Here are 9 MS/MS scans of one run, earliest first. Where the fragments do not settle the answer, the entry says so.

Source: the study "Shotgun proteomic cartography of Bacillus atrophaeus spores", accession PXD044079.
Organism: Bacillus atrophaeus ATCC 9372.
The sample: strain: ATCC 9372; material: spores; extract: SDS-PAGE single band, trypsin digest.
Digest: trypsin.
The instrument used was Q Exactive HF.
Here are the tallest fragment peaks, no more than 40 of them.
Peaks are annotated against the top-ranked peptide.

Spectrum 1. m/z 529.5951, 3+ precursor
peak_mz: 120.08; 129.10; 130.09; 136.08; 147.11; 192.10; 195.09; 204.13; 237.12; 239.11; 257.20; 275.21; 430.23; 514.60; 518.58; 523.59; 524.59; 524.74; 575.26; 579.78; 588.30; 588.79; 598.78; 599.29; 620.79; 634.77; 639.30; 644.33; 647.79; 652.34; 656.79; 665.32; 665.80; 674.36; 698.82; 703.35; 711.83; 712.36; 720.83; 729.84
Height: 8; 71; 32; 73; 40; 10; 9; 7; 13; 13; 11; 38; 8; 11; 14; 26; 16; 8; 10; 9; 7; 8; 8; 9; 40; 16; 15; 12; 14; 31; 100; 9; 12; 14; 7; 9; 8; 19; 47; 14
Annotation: 136.08 = imm(Y), 129.10 = y1-H2O+, 720.83 = b13++, 147.11 = y1+, 275.21 = y2+, 130.09 = y1-NH3+, 523.59 = p-H2O+++, 712.36 = y13++, 237.12 = a2+, 257.20 = y2-H2O+, 703.35 = y13-H2O++, 711.83 = b13-H2O++, 588.79 = y11-NH3++, 588.30 = y11-H2O++
Candidate sequences: {"YTEQGPVGLLTDKK, carrying a calcium ion in place of two protons (+37.947 Da) at an undetermined site": "25%", "other": "75%"}

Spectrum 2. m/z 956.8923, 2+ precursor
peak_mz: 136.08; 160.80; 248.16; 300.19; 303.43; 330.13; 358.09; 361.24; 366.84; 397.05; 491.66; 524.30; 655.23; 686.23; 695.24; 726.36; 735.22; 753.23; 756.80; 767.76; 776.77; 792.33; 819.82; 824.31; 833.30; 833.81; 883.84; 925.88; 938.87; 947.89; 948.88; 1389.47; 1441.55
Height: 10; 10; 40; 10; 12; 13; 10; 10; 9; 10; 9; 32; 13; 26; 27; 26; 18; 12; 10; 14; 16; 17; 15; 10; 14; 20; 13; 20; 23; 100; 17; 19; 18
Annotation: 947.89 = p-H2O++, 248.16 = y2+, 524.30 = y4+, 726.36 = y6+, 1389.47 = b14+, 735.22 = b8-H2O+, 792.33 = y15++, 330.13 = b3+, 753.23 = b8+, 361.24 = y3+, 756.80 = y14++, 136.08 = imm(Y)
Candidate sequences: {"EAEAAGADYVGDSDYITK + a calcium ion in place of two protons (+37.947 Da) (site open)": "40%", "other": "60%"}

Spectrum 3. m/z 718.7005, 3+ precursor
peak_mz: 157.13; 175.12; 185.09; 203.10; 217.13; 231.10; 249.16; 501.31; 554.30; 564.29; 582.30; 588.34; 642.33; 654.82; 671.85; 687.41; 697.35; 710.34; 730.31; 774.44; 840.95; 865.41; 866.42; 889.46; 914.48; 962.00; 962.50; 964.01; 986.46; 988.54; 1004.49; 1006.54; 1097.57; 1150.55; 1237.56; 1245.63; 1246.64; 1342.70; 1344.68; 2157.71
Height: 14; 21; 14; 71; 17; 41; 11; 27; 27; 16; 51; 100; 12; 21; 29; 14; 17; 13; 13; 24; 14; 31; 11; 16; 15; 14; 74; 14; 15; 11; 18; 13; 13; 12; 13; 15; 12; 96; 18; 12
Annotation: 588.34 = y6+, 1342.70 = y14+, 962.50 = y19++, 203.10 = a2+, 582.30 = internal PFSLH, 231.10 = b2+, 671.85 = y14++, 501.31 = y5+, 774.44 = y8+, 175.12 = y1+, 1004.49 = y10+, 889.46 = y9+, 1245.63 = y13+, 687.41 = y7+
Candidate sequences: {"TEPFSLHPGLAN(+0.98)DSVSGGVIR": "99%"}
Intensity explained: 60%
Cleavages seen: 10 of 20

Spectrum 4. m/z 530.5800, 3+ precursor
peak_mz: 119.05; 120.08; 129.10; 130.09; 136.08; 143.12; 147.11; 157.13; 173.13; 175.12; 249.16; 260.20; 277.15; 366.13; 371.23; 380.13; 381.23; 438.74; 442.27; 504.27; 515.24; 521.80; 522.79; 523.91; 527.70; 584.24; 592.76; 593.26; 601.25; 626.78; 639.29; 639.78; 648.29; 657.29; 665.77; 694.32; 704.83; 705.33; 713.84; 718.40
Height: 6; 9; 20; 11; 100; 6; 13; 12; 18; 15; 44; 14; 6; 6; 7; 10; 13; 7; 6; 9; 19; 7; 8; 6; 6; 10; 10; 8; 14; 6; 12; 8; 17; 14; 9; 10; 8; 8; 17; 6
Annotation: 136.08 = imm(Y), 249.16 = a2+, 129.10 = y1-H2O+, 648.29 = y11-H2O++, 713.84 = y12++, 657.29 = y11++, 260.20 = y2+, 147.11 = y1+, 130.09 = y1-NH3+, 592.76 = y10++, 504.27 = y4+, 705.33 = y12-H2O++ 13C, 704.83 = y12-H2O++, 371.23 = y3-H2O+, 277.15 = b2+, 718.40 = y6+
Candidate sequences: {"YLEGEEITIDELK and a calcium ion in place of two protons (+37.947 Da), position not fixed by the fragments": "90%"}

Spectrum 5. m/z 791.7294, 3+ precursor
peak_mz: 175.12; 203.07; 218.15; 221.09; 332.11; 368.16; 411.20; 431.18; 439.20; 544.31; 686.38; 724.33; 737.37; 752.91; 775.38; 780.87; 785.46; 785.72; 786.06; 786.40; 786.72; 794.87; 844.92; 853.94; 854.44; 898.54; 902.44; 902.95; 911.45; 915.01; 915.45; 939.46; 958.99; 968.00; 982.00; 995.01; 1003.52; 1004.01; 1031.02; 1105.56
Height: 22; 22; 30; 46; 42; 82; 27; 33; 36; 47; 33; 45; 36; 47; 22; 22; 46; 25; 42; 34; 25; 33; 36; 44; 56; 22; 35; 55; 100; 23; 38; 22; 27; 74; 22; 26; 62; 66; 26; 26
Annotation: 911.45 = y18++, 368.16 = b3+, 968.00 = y19++, 1003.52 = y20++, 854.44 = y17++ 13C, 902.95 = y18-NH3++, 544.31 = y5+, 785.46 = y8+, 221.09 = b2+, 853.94 = y17++, 786.06 = p-NH3+++, 915.45 = b18++, 844.92 = y17-H2O++, 737.37 = y22+++, 439.20 = b4+, 902.44 = y18-H2O++, 686.38 = y7+, 794.87 = b15++, 218.15 = y2+, 958.99 = y19-H2O++, 411.20 = a4+, 1105.56 = y22++, 995.01 = y20-NH3++, 785.72 = p-H2O+++, 898.54 = y9+, 203.07 = internal DS
Candidate sequences: {"YGFALDSDGKVGNIIVAAPTQAK with a calcium ion in place of two protons (+37.947 Da); the site is not settled": "90%"}

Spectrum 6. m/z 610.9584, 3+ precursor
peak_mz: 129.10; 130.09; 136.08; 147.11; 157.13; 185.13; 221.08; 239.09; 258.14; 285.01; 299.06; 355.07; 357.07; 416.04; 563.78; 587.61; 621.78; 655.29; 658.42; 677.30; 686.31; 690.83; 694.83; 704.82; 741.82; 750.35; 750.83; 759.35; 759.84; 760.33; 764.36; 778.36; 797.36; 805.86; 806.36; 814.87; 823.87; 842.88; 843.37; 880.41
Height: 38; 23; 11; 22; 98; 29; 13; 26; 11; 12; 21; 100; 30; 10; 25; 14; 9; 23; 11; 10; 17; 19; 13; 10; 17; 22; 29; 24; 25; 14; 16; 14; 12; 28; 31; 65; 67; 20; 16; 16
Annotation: 157.13 = a2+, 823.87 = y13++, 814.87 = y13-H2O++, 129.10 = y1-H2O+, 185.13 = b2+, 750.83 = y12-NH3++, 563.78 = y9++, 759.35 = y12++, 130.09 = y1-NH3+, 655.29 = b11++, 750.35 = y12-H2O++, 147.11 = y1+, 842.88 = b14++, 880.41 = y14++, 778.36 = b13++, 694.83 = y11++, 258.14 = y2-H2O+, 704.82 = b12++
Candidate sequences: {"ALEEFDARLPEVFEK with a calcium ion in place of two protons (+37.947 Da); the site is not settled": "90%"}

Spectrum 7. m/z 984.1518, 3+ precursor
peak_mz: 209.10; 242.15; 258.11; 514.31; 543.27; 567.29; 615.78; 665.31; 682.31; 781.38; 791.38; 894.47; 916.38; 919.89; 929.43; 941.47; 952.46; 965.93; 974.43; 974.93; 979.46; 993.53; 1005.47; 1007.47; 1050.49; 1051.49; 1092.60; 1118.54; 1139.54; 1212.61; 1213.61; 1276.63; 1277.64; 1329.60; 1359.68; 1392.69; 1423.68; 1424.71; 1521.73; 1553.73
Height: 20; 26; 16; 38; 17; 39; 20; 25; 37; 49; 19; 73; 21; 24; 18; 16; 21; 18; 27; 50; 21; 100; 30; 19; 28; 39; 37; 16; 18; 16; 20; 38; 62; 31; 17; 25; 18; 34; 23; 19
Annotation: 993.53 = y9+, 894.47 = y8+, 781.38 = y7+, 567.29 = y5+, 682.31 = y6+, 1092.60 = y10+, 1329.60 = b12+, 1392.69 = y13+, 665.31 = b12++, 1521.73 = y14+, 952.46 = b9+, 209.10 = b2+, 615.78 = b11++, 929.43 = b17++, 1359.68 = b25++
Candidate sequences: {"AHAAMQKDVDYVVEDGQVVIVDSFTGR with an M+1 precursor": "99%"}
Intensity explained: 45%
Cleavages seen: 13 of 26

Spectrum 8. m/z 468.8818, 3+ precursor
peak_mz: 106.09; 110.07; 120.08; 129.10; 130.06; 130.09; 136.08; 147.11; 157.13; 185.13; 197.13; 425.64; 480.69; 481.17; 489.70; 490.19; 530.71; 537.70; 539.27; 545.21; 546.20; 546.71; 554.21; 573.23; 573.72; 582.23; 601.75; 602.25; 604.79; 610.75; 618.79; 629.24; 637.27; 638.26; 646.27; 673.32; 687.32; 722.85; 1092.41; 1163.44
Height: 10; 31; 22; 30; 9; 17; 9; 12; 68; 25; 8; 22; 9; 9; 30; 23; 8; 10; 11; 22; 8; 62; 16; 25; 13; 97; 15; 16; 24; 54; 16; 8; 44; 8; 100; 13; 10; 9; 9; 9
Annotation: 646.27 = y12++, 157.13 = a2+, 610.75 = y11++, 637.27 = y12-H2O++, 129.10 = y1-H2O+, 185.13 = b2+, 120.08 = imm(F), 545.21 = y10-H2O++, 130.09 = y1-NH3+, 602.25 = y11-NH3++, 554.21 = y10++, 601.75 = y11-H2O++, 147.11 = y1+
Candidate sequences: {"LAIEMGASFGWGK with a calcium ion in place of two protons (+37.947 Da) (unlocalised)": "40%", "other": "60%"}

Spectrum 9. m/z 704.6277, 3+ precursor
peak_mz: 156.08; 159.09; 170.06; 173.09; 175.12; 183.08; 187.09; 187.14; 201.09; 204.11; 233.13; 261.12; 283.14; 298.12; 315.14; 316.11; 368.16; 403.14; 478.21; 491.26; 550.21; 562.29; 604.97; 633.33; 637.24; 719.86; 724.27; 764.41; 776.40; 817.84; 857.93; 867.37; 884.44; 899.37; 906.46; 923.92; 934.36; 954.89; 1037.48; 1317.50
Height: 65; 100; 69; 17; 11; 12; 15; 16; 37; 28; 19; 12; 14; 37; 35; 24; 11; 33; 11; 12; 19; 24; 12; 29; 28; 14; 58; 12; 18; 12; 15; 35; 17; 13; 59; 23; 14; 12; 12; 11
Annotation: 159.09 = imm(W), 156.08 = y1+, 724.27 = y6+, 298.12 = b2-NH3+, 315.14 = b2+, 403.14 = y3+, 637.24 = y5+, 316.11 = y2+, 550.21 = y4+, 899.37 = y15++, 954.89 = y16-NH3++, 817.84 = y14++, 368.16 = internal YFG, 478.21 = b3+, 1317.50 = y11+
Candidate sequences: {"WQYFGIDLDEVSSFSC(+57.02)H with a sodium ion in place of a proton (+21.982 Da); the site is not settled": "90%"}